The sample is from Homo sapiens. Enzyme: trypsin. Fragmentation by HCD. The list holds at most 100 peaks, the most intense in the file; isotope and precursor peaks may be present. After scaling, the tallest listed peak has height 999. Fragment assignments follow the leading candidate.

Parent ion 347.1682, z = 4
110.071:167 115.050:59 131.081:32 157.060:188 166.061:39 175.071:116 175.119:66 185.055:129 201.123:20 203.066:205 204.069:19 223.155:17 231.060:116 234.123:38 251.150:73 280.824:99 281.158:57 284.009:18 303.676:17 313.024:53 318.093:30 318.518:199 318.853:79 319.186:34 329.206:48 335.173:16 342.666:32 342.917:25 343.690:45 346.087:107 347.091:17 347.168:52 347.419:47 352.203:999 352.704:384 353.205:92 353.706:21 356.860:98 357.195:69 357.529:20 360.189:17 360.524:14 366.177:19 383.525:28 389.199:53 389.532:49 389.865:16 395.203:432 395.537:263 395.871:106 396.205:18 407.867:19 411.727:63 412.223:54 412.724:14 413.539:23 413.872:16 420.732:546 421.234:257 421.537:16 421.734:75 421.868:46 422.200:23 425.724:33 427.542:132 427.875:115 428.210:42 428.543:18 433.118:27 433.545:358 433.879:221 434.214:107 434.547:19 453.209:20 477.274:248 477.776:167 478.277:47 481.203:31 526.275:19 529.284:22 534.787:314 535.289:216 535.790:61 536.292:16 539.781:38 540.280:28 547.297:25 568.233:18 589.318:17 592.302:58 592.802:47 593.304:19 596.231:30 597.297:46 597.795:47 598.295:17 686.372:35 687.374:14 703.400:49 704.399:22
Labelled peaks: y1 = 175.119 | y4++ = 303.676 | y5 = 703.400 | y5++ = 352.203 | y6++ = 420.732 | y6+++ = 280.824 | y7++ = 477.274 | y7+++ = 318.518 | y8++ = 534.787 | y8+++ = 356.860 | y9++ = 592.302 | y9+++ = 395.203 | y10+++ = 433.545 | b2 = 203.066 | b3 = 318.093 | b4 = 433.118 | y4-NH3 = 589.318 | y5-NH3 = 686.372 | y5-NH3++ = 343.690 | y6-NH3++ = 412.223 | y8-NH3++ = 526.275 | b2-H2O = 185.055 | a2 = 175.071 | precursor-H2O++++ = 342.666 | precursor++++ = 347.168 | internal IH-CO = 223.155 | internal DD = 231.060 | internal IH = 251.150 | internal DDD = 346.087 | internal DIH = 366.177 | internal DDIH = 481.203 | internal PQFR = 529.284 | immonium H = 110.071 | b2 isotope = 204.069 | y6+++ isotope = 281.158 | y7+++ isotope = 318.853 | y7+++ 2nd isotope = 319.186 | precursor-H2O++++ isotope = 342.917 | internal DDD isotope = 347.091 | precursor++++ isotope = 347.419 | y5++ isotope = 352.704 | y5++ 2nd isotope = 353.205 | y5++ 3rd isotope = 353.706 | y8+++ isotope = 357.195 | y8+++ 2nd isotope = 357.529 | y9+++ isotope = 395.537 | y9+++ 2nd isotope = 395.871 | y9+++ 3rd isotope = 396.205 | y6-NH3++ isotope = 412.724 | y6++ isotope = 421.234 | y6++ 2nd isotope = 421.734 | y10+++ isotope = 433.879 | y10+++ 2nd isotope = 434.214 | y10+++ 3rd isotope = 434.547 | y7++ isotope = 477.776 | y7++ 2nd isotope = 478.277 | y8++ isotope = 535.289 | y8++ 2nd isotope = 535.790 | y8++ 3rd isotope = 536.292 | y9++ isotope = 592.802 | y9++ 2nd isotope = 593.304 | y5-NH3 isotope = 687.374 | y5 isotope = 704.399
Call: SDDDIHPQFRR
Assignment confidence: 99%
Monoisotopic mass: 1384.6484 Da
Precursor mass error: -3.4 ppm
Intensity explained: 83%
Bond coverage: 8 of 10
Taxon: Homo sapiens
Measured neutral mass: 1384.644 Da
Stretches of unproven order: Q8-R10